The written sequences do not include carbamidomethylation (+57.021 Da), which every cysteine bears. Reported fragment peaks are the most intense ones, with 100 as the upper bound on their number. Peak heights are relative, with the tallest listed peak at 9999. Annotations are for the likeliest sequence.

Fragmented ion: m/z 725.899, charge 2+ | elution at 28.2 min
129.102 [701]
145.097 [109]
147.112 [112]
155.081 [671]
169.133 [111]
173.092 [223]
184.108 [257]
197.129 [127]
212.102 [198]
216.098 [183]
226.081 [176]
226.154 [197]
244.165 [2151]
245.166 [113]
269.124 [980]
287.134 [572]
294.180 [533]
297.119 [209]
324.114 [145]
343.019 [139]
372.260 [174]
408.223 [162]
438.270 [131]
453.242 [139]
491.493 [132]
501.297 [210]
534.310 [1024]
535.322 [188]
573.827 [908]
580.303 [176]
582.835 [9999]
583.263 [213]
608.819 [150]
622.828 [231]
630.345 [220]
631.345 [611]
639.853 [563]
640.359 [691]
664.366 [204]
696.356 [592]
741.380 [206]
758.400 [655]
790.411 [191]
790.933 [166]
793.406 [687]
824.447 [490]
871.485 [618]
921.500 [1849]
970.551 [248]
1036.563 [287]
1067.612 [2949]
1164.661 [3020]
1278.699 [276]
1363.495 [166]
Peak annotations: 582.835 [y10^2], 1164.661 [y10], 1067.612 [y9], 244.165 [y2], 534.310 [y9^2], 269.124 [b3-H2O], 573.827 [y10-H2O^2], 129.102 [y1-H2O], 640.359 [y11^2+i], 155.081 [b2-H2O], 758.400 [y6], 871.485 [y7], 631.345 [y11-NH3^2], 696.356 [int. PVIQEE], 287.134 [b3], 639.853 [y11^2], 294.180 [int. PPV], 1278.699 [y11], 184.108 [int. NP-CO], 970.551 [y8], 173.092 [b2], 630.345 [y5], 501.297 [y4], 741.380 [y6-NH3], 664.366 [int. PPVIQE], 212.102 [int. NP], 226.154 [y2-H2O], 535.322 [int. PPVIQ], 216.098 [int. TN], 580.303 [b6], 372.260 [y3], 408.223 [int. NPPV], 438.270 [int. PVIQ], 197.129 [int. PV], 147.112 [y1], 169.133 [int. PV-CO], 145.097 [a2]
Plausible peptides:
  ATNPPVIQEEKPK (prob. 99%)
PTMs: none; Intensity explained: 85%; Precursor neutral mass: 1449.783 Da; Residues whose order the peaks leave open: A1-T2

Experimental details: The biological source of the sample is Homo sapiens. The data were collected using HCD fragmentation.